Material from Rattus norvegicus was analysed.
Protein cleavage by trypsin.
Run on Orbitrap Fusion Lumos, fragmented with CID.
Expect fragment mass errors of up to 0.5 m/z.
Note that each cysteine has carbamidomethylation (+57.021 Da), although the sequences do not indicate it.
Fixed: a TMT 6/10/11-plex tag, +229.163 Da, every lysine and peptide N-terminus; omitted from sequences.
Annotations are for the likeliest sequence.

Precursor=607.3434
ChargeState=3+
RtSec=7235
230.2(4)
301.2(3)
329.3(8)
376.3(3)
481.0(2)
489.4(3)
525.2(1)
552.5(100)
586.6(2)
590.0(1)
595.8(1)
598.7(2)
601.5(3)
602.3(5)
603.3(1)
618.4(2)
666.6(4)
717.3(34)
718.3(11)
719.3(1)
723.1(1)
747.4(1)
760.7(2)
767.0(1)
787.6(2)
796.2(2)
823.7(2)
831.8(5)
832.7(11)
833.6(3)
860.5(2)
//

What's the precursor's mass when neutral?
In daltons, 1819.008, from (m/z − 1.00728) × 3.

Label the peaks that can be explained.
y1 376.3, y2 489.4, y3 618.4, y7(2+) 552.5, b1 301.2, b4 602.3, b5 717.3, b7(2+) 481.0, b4 isotope 603.3, b5 isotope 718.3

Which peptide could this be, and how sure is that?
{"ASVDDSRLEELK": "confident, 99%"}

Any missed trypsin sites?
The sequence shows 1: after R7.

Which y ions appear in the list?
y1, y2, y3 and y7.